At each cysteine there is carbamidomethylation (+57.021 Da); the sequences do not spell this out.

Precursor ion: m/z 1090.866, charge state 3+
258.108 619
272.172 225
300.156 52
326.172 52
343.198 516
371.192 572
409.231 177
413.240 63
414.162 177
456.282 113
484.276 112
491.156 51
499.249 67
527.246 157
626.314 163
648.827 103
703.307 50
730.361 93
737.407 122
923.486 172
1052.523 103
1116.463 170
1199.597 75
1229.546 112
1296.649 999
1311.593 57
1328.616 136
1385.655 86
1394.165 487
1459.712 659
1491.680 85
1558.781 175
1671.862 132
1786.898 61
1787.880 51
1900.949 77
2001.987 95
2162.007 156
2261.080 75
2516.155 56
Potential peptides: {"AADIIPNSDIVCTNDLVYPFEWSQIHPR": 0.99}
PTMs: only the fixed ones | Monoisotopic mass: 3269.5815 Da | Cleavages seen: 18 of 27 | Organism: Segatella baroniae
Peak assignments:
ion	m/z
y2	272.172
y3	409.231
y6	737.407
y7	923.486
y8	1052.523
y9	1199.597
y10	1296.649
y10^2	648.827
y11	1459.712
y11^2	730.361
y12	1558.781
y13	1671.862
y14	1786.898
y15	1900.949
y16	2001.987
y17	2162.007
y18	2261.080
y23^2	1394.165
b3	258.108
b4	371.192
b5	484.276
y23-17^2	1385.655
a4	343.198
a5	456.282
internal ADI	300.156
internal ADII	413.240
internal PNSD	414.162
internal CTND	491.156
internal PNSDI	527.246
internal PNSDIV	626.314

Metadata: The sample derives from Segatella baroniae B14. Conditions of this sample: strain: B14; material: cells; medium: M2-B. The enzyme used for digestion was trypsin. Acquisition details: instrument Q Exactive HF, fragmentation HCD.